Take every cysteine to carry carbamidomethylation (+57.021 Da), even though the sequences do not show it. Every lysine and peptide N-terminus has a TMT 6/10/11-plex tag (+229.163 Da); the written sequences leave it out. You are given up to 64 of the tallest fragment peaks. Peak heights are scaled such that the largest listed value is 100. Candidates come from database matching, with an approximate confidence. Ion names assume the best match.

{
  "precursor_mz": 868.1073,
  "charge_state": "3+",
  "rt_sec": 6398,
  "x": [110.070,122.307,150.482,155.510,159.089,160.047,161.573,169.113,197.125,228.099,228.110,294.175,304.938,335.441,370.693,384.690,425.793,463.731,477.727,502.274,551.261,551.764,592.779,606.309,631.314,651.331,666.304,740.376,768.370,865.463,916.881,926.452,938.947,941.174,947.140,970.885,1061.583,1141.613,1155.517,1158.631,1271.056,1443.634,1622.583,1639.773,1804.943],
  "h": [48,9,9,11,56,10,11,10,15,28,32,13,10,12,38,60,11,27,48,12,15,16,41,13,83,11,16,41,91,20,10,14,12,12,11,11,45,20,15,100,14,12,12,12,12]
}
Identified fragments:
y5	651.331
y7 +LT	865.463
y9 +PV	1061.583
y10 +P	1158.631
b3 +SGQ	502.274
b4 +E	631.314
b5 +H	768.370
b5++	384.690
b6++ +W	477.727
b7++ +F	551.261
b9++ +TE	666.304
y10-NH3	1141.613
b8-H2O++	592.779
a5	740.376
PV internal	197.125
PPV internal	294.175
immonium H	110.070
immonium W	159.089
b7++ iso1	551.764
Best hit: SGQEHWFTELPPVLTFELSR
ID confidence: 0.90
Not ruled out: none found
Elemental formula: C118[13C]4H181N28[15N]O34 | Precursor mass error: -16.5 ppm | Backbone bonds with an ion: 10 of 19 | Residues whose order the peaks leave open: S1-Q3, T8-E9, P12-V13, L14-T15, F16-R20

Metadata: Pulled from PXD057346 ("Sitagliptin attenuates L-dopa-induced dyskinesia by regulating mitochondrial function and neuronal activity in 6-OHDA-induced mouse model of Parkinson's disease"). The biological source of the sample is Mus musculus. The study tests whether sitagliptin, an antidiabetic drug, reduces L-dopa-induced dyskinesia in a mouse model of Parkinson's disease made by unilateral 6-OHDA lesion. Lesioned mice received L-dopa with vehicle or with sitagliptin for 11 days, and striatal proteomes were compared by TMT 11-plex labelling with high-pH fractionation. Experimental condition: run type: fraction series; material: striatum; mixed conditions: vehicle + L-dopa and sitagliptin + L-dopa; fraction: fraction 11. The digest was prepared with trypsin. The instrument was Orbitrap Exploris 240, and the fragmentation method was HCD.